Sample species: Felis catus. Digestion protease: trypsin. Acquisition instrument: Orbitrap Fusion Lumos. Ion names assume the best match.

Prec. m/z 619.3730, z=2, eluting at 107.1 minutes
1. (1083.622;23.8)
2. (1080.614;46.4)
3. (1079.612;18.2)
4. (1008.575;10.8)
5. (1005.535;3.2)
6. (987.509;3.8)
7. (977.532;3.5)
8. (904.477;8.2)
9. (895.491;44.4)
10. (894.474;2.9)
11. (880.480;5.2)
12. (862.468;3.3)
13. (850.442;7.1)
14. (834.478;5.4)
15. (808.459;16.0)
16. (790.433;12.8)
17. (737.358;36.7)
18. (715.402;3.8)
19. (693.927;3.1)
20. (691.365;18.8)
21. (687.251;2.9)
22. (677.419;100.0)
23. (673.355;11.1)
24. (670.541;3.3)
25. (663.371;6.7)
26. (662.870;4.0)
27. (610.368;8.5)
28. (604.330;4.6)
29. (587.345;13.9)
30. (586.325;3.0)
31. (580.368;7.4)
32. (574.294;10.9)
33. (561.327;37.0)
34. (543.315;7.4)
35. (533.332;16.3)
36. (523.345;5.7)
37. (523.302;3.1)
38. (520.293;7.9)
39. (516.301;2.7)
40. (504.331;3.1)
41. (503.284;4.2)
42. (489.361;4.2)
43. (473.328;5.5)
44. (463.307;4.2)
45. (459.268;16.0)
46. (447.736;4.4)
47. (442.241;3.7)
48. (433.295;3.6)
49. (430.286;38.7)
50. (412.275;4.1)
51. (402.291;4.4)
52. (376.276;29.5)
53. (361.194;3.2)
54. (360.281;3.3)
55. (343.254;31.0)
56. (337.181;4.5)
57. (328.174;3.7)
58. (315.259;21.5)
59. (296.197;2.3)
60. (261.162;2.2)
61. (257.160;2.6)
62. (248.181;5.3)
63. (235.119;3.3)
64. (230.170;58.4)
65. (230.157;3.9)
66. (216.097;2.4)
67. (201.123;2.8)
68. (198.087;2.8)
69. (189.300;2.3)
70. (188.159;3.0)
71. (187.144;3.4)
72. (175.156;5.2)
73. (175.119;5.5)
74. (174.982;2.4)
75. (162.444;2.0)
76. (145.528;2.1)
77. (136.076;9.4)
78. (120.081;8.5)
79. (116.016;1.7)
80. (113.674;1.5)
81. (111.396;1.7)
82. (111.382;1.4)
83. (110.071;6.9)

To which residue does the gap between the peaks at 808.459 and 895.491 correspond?
Gap: 87.032 | Match: serine (S) | Residue mass: 87.032

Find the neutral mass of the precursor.
1236.731 Da, which is the difference m/z − 1.00728 multiplied by 2.

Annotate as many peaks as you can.
376.28 (y1 +K(tmt)) | 523.35 (y2 +F) | 580.37 (y3 +G) | 677.42 (y4 +P) | 808.46 (y5 +M) | 895.49 (y6 +S) | 343.25 (b1 +(tmt)-I) | 430.29 (b2 +S) | 561.33 (b3 +M) | 715.40 (b5 +PG) | 862.47 (b6 +F) | 412.28 (b2-H2O) | 543.32 (b3-H2O) | 315.26 (a1) | 402.29 (a2) | 533.33 (a3) | 834.48 (a6) | 610.37 (prec-H2O^2) | 120.08 (imm F) | 230.17 (cleaved tag)

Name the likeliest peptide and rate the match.
(tmt)-ISMPGFK(tmt)
Chance of being right: 99%